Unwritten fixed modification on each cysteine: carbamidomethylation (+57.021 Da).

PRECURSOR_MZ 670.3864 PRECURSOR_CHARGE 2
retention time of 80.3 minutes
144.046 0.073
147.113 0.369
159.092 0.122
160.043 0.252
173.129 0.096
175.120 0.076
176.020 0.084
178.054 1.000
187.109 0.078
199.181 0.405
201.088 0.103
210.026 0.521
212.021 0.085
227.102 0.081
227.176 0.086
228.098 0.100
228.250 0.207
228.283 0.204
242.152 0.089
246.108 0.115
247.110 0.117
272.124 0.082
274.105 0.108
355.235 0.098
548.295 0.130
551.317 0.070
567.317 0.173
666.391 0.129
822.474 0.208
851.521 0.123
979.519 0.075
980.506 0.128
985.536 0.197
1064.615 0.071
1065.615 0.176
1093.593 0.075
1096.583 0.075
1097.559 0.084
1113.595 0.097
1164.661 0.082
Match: IIQYGVVSYGLK [0.99]
Modifications: none
Calculated monoisotopic mass: 1338.7547 Da
Precursor mass error: +2.6 ppm
Share of listed intensity explained: 29%
Backbone bonds with an ion: 6 of 11
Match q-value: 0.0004
Observed mass: 1338.758 Da
Annotated peaks: 147.113 y1; 199.181 a2; 227.176 b2; 355.235 b3; 548.295 y10-H2O^2; 567.317 y5; 666.391 y6; 822.474 y8; 985.536 y9; 1113.595 y10

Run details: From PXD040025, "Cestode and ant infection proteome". Species sampled: Temnothorax nylanderi. Proteins were digested with trypsin. Spectra were acquired by HCD fragmentation; the instrument was Q Exactive HF.